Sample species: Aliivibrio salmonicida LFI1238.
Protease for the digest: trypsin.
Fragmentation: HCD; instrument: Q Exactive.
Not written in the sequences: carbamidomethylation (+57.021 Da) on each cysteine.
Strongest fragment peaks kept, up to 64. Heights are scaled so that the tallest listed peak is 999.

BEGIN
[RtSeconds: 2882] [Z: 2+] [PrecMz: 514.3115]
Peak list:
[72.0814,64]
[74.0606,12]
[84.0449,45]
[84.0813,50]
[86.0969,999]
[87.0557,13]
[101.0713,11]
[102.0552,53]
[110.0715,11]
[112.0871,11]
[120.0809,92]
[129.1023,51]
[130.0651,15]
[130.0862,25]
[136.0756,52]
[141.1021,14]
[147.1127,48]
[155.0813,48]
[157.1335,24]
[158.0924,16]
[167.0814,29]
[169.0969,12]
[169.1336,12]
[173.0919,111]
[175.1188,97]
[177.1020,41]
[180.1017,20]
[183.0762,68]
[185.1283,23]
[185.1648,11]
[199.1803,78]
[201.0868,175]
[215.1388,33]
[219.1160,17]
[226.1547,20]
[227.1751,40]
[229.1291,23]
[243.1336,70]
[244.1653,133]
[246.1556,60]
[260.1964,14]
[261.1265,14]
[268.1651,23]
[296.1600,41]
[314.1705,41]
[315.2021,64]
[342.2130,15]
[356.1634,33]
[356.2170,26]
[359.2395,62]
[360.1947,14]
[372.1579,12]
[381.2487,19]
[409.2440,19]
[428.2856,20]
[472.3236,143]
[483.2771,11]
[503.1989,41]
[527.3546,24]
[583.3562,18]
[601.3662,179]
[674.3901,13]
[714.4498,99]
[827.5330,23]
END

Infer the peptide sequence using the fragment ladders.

Precursor at m/z 514.3115 and 2+, hence neutral mass 1026.608 Da.

In the y series, reading runs from the C-terminus and begins at water plus a proton (19.018):
y1 175.1188: +156.1010 = R
y2 246.1556: +71.0368 = A
y3 359.2395: +113.0839 = L/I
y4 472.3236: +113.0841 = L/I
y5 601.3662: +129.0426 = E
y6 714.4498: +113.0836 = L/I
y7 827.5330: +113.0832 = L/I
The last y ion falls 200.08 short of MH+, which corresponds to possibly A + E (order not shown)

b-ion ladder, read starting at the N-terminus, from a single proton (1.007):
b2 201.0868: +200.0795 = possibly A + E (order not shown)
b3 314.1705: +113.0837 = L/I

From these steps alone: [200.0795 Da]LLELLAR. Read L as L or I.

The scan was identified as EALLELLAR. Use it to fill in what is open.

200.0795: EA, 200.080 by calculation
Its calculated mass is 1026.607 Da, and the precursor gives 1026.608.

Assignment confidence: almost certain, 99%
Fragment assignments:
175.1188 → y1
246.1556 → y2
359.2395 → y3
472.3236 → y4
601.3662 → y5
714.4498 → y6
827.5330 → y7
201.0868 → b2
314.1705 → b3
158.0924 → y1-NH3
229.1291 → y2-NH3
342.2130 → y3-NH3
583.3562 → y5-H2O
183.0762 → b2-H2O
296.1600 → b3-H2O
409.2440 → b4-H2O
102.0552 → a1
173.0919 → a2
157.1335 → internal-AL-CO
185.1283 → internal-AL
199.1803 → internal-LL-CO
215.1388 → internal-LE-CO
227.1751 → internal-LL
243.1336 → internal-LE
356.2170 → internal-LLE
84.0449 → imm E-H2O
86.0969 → imm L/I
112.0871 → imm R-NH3